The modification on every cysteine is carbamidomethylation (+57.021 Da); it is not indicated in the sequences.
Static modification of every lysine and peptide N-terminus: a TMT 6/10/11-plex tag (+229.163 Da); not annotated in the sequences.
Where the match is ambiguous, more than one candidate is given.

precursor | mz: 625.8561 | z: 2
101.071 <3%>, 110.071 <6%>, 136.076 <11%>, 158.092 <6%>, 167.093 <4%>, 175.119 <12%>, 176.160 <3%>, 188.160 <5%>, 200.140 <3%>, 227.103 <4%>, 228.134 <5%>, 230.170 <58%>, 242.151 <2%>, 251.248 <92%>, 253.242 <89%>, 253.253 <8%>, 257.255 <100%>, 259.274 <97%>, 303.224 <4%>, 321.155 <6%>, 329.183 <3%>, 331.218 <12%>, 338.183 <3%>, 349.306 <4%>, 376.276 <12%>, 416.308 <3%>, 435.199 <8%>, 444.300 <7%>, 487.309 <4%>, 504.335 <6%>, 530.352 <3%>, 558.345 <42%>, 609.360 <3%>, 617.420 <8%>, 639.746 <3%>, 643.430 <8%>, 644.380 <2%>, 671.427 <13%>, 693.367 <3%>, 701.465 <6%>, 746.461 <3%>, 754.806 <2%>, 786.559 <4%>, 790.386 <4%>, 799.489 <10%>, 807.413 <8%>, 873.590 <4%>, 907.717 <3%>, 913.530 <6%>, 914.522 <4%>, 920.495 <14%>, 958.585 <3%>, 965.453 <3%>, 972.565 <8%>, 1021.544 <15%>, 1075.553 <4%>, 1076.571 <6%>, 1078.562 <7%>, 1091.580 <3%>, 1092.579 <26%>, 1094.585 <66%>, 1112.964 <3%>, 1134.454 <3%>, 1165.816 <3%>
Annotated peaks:
175.119 → y1
338.183 → y2
693.367 → y5
807.413 → y6
920.495 → y7
331.218 → b1
444.300 → b2
558.345 → b3
671.427 → b4
799.489 → b5
913.530 → b6
158.092 → y1-NH3
321.155 → y2-NH3
435.199 → y3-NH3
790.386 → y6-NH3
303.224 → a1
416.308 → a2
530.352 → a3
643.430 → a4
101.071 → immonium Q
136.076 → immonium Y
230.170 → cleaved tag
Plausible peptides:
#1 TINIQNYR	confident, 99%
Molecular formula: C52[13C]4H92N15[15N]O16; Monoisotopic mass: 1249.6982 Da; Explained intensity: 28%; Cleavages seen: 7 of 7; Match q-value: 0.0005; Measured neutral mass: 1249.698 Da; Order not shown by the fragments: none

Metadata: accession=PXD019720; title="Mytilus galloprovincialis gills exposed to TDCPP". Origin (species): Mytilus galloprovincialis. Conditions of this sample: run type: fraction series; material: gills; mixed conditions: control, solvent control (acetone) and TDCPP 10 µg/L at 7 and 28 days; extract: high pH reversed-phase peptide fraction; fraction: fraction 5. The digestion used trypsin. Mass spectrometer used: LTQ Orbitrap Elite.